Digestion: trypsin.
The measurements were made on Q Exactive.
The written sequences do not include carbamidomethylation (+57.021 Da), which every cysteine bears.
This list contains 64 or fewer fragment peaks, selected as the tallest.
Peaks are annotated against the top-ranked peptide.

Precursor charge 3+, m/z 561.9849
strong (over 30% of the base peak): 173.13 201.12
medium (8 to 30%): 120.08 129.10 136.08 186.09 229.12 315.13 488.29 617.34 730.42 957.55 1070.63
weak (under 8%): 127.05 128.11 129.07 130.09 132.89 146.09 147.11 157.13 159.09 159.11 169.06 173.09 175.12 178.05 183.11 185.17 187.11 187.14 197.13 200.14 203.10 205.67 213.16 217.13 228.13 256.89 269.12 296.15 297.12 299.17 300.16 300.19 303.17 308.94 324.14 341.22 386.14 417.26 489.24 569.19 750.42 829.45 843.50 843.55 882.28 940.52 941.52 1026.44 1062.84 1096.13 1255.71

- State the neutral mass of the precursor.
  1682.933 Da; that is (m/z − 1.00728) times 3.

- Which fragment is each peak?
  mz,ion
147.11,y1+
417.26,y3+
488.29,y4+
617.34,y5+
730.42,y6+
843.50,y7+
957.55,y8+
1070.63,y9+
1255.71,y11+
201.12,b2+
300.19,b3+
129.10,y1-H2O+
130.09,y1-NH3+
940.52,y8-NH3+
183.11,b2-H2O+
173.13,a2+
185.17,IV-CO internal
186.09,GQ internal
200.14,IN-CO internal
213.16,IV internal
228.13,IN internal
229.12,VE internal
297.12,EGQ-H2O internal
299.17,GQI internal
315.13,EGQ internal
341.22,INL internal
941.52,y8-NH3+ M+1

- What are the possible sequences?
  SIVEGQINLLEANRK
P(correct): 0.99
Lower-ranked matches: none in contention

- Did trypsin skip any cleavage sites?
  1 found, after R14.